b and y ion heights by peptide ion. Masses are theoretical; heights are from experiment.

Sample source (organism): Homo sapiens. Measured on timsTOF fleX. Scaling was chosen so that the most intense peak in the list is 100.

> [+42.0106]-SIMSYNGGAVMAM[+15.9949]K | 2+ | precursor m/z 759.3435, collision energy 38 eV
- [852.356,39] "b8"
- [894.417,39] "y9"
- [923.393,43] "b9"
- [1022.461,100] "b10"
- [1057.480,22] "y10"
- [1144.513,59] "y11"

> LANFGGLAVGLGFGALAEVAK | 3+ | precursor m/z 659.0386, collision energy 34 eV
- [900.494,100] "b10"
- [905.509,58] "y9"
- [931.512,70] "y20++"
- [962.531,67] "y10"
- [1070.599,98] "b12"
- [1075.615,51] "y11"

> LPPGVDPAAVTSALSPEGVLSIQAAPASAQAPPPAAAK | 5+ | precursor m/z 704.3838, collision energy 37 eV
- [554.330,100] "y6"
- [818.441,18] "b9"
- [917.509,37] "b10"
- [921.515,21] "y10"
- [1008.547,81] "y11"
- [1018.557,86] "b11"
- [1105.589,93] "b12"
- [1176.626,47] "b13"
- [1176.637,58] "y13"

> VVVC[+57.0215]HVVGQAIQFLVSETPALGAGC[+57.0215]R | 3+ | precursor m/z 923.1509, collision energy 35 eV
- [801.404,37] "y8"
- [803.406,28] "y15++"
- [850.460,7] "b8"
- [859.948,37] "y16++"
- [868.979,36] "b16++"
- [902.451,49] "y9"
- [933.501,30] "b17++"
- [978.519,14] "b9"
- [984.025,100] "b18++"
- [1031.494,51] "y10"
- [1032.551,23] "b19++"
- [1049.556,7] "b10"
- [1068.070,34] "b20++"
- [1118.526,27] "y11"
- [1124.612,38] "b21++"
- [1153.122,14] "b22++"
- [1162.640,7] "b11"
- [1188.641,45] "b23++"
- [1217.594,23] "y12"

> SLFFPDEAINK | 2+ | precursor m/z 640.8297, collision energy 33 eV
- [689.346,45] "y6"
- [786.399,9] "y7"
- [907.420,9] "b8"
- [933.468,65] "y8"
- [1080.536,100] "y9"

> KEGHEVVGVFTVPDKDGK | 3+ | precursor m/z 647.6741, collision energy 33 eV
- [758.404,22] "y7"
- [779.405,57] "b7"
- [836.426,76] "b8"
- [842.439,54] "y16++"
- [859.452,54] "y8"
- [869.444,40] "b16++"
- [906.960,78] "y17++"
- [935.495,73] "b9"
- [1006.520,41] "y9"
- [1082.563,100] "b10"
- [1282.679,54] "b12"

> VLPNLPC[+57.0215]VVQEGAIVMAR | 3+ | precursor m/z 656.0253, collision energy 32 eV
- [846.450,73] "y8"
- [877.458,89] "y16++"
- [893.491,41] "b8"
- [974.509,100] "y9"
- [992.560,50] "b9"

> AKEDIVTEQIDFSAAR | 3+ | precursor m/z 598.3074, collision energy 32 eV
- [666.321,34] "y6"
- [675.357,49] "y12++"
- [757.409,51] "b7"
- [779.405,36] "y7"
- [797.391,14] "y14++"
- [886.452,25] "b8"
- [907.463,13] "y8"
- [1014.510,100] "b9"
- [1036.506,28] "y9"
- [1127.594,13] "b10"
- [1137.553,67] "y10"